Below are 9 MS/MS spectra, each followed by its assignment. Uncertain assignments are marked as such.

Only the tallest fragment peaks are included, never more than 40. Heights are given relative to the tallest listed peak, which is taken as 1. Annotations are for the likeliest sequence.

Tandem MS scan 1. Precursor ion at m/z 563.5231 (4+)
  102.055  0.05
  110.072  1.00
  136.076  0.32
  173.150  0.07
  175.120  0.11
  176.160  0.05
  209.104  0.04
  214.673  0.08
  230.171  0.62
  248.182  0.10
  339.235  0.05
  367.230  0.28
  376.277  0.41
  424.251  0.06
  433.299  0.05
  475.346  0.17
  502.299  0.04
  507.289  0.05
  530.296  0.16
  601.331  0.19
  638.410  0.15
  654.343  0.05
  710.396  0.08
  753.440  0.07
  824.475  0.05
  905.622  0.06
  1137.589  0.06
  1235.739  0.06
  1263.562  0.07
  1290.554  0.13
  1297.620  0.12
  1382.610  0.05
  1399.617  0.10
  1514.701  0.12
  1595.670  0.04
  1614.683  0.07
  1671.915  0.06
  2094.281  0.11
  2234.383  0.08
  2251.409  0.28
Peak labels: no ion series assigned
Interpretation: none found

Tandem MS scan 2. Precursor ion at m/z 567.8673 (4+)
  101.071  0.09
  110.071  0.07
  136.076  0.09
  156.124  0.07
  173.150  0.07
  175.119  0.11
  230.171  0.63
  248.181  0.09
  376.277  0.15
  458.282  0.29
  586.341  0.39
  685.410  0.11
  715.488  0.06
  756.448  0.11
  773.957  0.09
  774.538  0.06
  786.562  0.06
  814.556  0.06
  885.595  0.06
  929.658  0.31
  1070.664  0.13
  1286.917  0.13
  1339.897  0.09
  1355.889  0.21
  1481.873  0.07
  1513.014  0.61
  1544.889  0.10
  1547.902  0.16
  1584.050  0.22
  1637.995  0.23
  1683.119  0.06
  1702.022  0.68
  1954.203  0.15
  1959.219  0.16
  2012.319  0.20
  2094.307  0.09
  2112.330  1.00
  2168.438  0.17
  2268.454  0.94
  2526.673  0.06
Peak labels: 376.277 (y1) | 929.658 (y4) | 1286.917 (y5) | 1513.014 (y7) | 1584.050 (y8) | 1683.119 (y9) | 458.282 (b1) | 586.341 (b2) | 685.410 (b3) | 756.448 (b4) | 2268.454 (precursor) | 101.071 (Q immonium) | 230.171 (cleaved tag)
Interpretation: (+229.16)-K(+100.02)QVAPEK(+229.16)PVK(+229.16)K(+229.16)
Certainty: 90%
Alternative assignments: none
Precursor mass error: +0.6 ppm

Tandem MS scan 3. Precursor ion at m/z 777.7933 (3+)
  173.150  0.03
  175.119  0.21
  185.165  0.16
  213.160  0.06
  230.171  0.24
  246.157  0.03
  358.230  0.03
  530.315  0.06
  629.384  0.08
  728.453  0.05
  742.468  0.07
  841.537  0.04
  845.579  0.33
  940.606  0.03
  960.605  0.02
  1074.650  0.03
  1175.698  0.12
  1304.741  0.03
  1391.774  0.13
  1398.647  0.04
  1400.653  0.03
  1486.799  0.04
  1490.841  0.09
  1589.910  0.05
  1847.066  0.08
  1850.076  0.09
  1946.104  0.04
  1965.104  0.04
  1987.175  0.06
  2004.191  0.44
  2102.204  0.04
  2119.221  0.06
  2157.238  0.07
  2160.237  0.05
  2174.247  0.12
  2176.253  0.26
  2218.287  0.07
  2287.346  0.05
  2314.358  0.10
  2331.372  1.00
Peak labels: 175.119 (y1) | 845.579 (y5) | 960.605 (y6) | 1074.650 (y7) | 1175.698 (y8) | 1304.741 (y9) | 1391.774 (y10) | 1490.841 (y11) | 1589.910 (y12) | 2004.191 (y14) | 2119.221 (y15) | 2218.287 (y16) | 213.160 (b2) | 742.468 (b5) | 841.537 (b6) | 940.606 (b7) | 1486.799 (b12) | 1987.175 (y14-NH3) | 2102.204 (y15-NH3) | 185.165 (a2) | 2331.372 (precursor) | 530.315 (int(DGK(+229.16))) | 629.384 (int(VDGK(+229.16))) | 230.171 (cleaved tag)
Interpretation: IVDGK(+229.16)VVSETNDTK(+229.16)VLR
Certainty: 99%
Alternative assignments: none
Precursor mass error: +0.2 ppm

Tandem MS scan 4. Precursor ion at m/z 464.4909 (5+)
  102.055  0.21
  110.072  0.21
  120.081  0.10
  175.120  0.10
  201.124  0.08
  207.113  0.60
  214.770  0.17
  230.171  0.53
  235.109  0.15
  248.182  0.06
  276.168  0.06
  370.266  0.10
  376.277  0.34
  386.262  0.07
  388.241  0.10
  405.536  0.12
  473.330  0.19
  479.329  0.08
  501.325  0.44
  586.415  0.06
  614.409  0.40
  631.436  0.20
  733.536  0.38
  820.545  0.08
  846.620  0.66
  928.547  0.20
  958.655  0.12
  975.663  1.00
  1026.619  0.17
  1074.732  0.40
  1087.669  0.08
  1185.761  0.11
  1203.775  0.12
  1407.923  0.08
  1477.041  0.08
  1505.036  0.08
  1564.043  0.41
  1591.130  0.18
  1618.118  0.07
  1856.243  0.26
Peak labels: 376.277 (y1) | 733.536 (y2) | 846.620 (y3) | 975.663 (y4) | 1074.732 (y5) | 1203.775 (y6) | 479.329 (y4-H2O²⁺) | 1185.761 (y6-H2O) | 1026.619 (b9-H2O) | 102.055 (E immonium) | 230.171 (cleaved tag)
Interpretation: TGLIK(+229.16)GSGTAEVELK(+229.16)K(+229.16)
Certainty: 90%
Alternative assignments: none
Precursor mass error: -0.4 ppm

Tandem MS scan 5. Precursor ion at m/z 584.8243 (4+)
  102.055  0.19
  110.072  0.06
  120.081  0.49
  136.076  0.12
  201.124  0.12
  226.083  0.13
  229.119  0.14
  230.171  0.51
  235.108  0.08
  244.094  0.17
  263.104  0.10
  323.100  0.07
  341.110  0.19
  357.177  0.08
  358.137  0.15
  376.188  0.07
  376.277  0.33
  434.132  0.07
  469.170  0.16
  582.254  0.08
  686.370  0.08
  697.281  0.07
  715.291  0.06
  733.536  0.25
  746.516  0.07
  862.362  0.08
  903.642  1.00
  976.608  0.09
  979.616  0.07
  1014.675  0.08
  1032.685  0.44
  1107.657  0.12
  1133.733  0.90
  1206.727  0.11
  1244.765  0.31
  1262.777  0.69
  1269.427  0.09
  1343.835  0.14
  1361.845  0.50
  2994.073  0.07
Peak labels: 376.277 (y1) | 733.536 (y2) | 903.642 (y4) | 1032.685 (y5) | 1133.733 (y6) | 1262.777 (y7) | 1361.845 (y8) | 244.094 (b2) | 715.291 (b6) | 862.362 (b7) | 1014.675 (y5-H2O) | 1244.765 (y7-H2O) | 1343.835 (y8-H2O) | 226.083 (b2-H2O) | 341.110 (b3-H2O) | 469.170 (b4-H2O) | 582.254 (b5-H2O) | 697.281 (b6-H2O) | 102.055 (a1) | 201.124 (int(LD-CO)) | 229.119 (int(LD)) | 235.108 (int(DF-CO)) | 263.104 (int(DF)) | 357.177 (int(DQL)) | 358.137 (int(NDQ)) | 376.188 (int(LDF)) | 120.081 (F immonium) | 230.171 (cleaved tag)
Interpretation: ENDQLDFIVETEGLK(+229.16)K(+229.16)
Certainty: 99%
Alternative assignments: none
Precursor mass error: +0.2 ppm

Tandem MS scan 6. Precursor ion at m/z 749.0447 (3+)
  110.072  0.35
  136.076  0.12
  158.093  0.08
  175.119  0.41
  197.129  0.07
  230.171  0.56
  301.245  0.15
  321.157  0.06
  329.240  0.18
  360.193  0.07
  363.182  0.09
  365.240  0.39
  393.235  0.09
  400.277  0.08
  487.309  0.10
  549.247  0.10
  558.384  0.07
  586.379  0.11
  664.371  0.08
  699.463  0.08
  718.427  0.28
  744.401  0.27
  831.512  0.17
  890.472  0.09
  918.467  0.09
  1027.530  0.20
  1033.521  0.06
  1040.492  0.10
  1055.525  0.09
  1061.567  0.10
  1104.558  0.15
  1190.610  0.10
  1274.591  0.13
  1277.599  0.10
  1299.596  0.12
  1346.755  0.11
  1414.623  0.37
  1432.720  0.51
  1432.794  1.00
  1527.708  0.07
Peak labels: 175.119 (y1) | 718.427 (y6) | 831.512 (y7) | 1061.567 (y9) | 1190.610 (y10) | 744.401 (b4) | 918.467 (b6) | 1055.525 (b7) | 1299.596 (b9) | 1414.623 (b10) | 1527.708 (b11) | 158.093 (y1-NH3) | 890.472 (a6) | 1027.530 (a7) | 360.193 (int(PVY)) | 110.072 (H immonium) | 136.076 (Y immonium) | 230.171 (cleaved tag)
Interpretation: (+229.16)-RGWDSSHEDDLPVYLAR
Certainty: 99%
Alternative assignments: none
Precursor mass error: -0.2 ppm

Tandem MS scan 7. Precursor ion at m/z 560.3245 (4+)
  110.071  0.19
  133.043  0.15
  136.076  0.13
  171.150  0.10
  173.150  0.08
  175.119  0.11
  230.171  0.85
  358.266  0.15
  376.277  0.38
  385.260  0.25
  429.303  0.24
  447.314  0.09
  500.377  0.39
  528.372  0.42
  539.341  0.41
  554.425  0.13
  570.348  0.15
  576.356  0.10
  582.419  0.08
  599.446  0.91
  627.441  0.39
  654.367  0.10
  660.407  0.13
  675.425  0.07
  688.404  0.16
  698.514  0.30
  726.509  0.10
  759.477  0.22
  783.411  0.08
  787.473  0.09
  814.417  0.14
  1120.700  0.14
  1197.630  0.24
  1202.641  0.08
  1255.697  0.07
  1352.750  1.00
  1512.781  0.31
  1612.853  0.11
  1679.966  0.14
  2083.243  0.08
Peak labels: 376.277 (y1) | 539.341 (y2) | 654.367 (y3) | 783.411 (y4) | 1255.697 (y6) | 1352.750 (y7) | 1512.781 (y8) | 358.266 (b1) | 429.303 (b2) | 528.372 (b3) | 627.441 (b4) | 726.509 (b5) | 500.377 (a3) | 599.446 (a4) | 698.514 (a5) | 570.348 (int(PK(+229.16)D)) | 814.417 (int(PK(+229.16)DED)) | 133.043 (C(cam) immonium) | 136.076 (Y immonium) | 230.171 (cleaved tag)
Interpretation: (+229.16)-KAVVVC(+57.02)PK(+229.16)DEDYK(+229.16)
Certainty: 85%
Alternative assignments: K(+229.16)AVVVC(+57.02)PK(+229.16)DEDYK(+229.16) (15%)
Too few site-determining ions to place the modification firmly.
Precursor mass error: -0.4 ppm

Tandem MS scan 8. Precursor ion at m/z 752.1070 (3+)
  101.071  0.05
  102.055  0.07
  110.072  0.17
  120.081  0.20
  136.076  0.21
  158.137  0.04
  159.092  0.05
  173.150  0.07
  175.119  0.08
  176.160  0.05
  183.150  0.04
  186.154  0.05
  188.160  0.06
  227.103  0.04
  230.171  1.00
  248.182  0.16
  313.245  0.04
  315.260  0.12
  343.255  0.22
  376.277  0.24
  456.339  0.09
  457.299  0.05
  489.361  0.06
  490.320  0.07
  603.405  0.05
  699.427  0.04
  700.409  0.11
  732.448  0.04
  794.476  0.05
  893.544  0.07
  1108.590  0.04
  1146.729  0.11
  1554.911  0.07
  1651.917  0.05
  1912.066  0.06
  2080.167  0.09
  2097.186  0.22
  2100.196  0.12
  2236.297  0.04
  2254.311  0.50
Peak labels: 376.277 (y1) | 490.320 (y2) | 603.405 (y3) | 732.448 (y4) | 1146.729 (y6) | 1912.066 (y12) | 343.255 (b1) | 456.339 (b2) | 699.427 (b4) | 1108.590 (b7) | 1651.917 (b10) | 315.260 (a1) | 2254.311 (precursor) | 101.071 (Q immonium) | 102.055 (E immonium) | 120.081 (F immonium) | 230.171 (cleaved tag)
Interpretation: (+229.16)-LLQDFFN(+0.98)GK(+229.16)ELNK(+229.16)
Certainty: 85%
Alternative assignments: (+229.16)-LLQ(+0.98)DFFNGK(+229.16)ELNK(+229.16) (10%)
Too few site-determining ions to place the modification firmly.
Precursor mass error: +0.6 ppm

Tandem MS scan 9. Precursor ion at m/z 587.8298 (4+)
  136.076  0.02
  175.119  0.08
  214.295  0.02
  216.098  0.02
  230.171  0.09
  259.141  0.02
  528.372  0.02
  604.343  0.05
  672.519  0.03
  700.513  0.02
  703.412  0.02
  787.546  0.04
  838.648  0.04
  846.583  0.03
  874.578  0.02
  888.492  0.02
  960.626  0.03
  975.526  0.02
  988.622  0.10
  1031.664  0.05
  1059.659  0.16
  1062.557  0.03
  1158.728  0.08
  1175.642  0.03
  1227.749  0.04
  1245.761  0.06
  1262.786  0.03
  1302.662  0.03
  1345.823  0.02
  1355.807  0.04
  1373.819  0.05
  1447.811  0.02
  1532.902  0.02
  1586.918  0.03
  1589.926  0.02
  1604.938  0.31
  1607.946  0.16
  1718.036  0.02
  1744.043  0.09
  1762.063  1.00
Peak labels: 175.119 (y1) | 1302.662 (y10) | 528.372 (b3) | 136.076 (Y immonium) | 230.171 (cleaved tag)
Interpretation: GLK(+229.16)YELISETGGSHDK(+229.16)R
Certainty: 55%
Alternative assignments: none

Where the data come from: The sample under study is from Homo sapiens. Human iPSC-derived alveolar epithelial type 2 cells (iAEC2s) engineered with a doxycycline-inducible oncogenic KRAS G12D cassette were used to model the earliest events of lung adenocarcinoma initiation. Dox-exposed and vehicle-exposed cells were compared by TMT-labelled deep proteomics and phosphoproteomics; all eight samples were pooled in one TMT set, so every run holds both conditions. Proteolytic enzyme: trypsin. Source instrument: Q Exactive HF-X. Note that fragments of known charge are reported as if singly charged.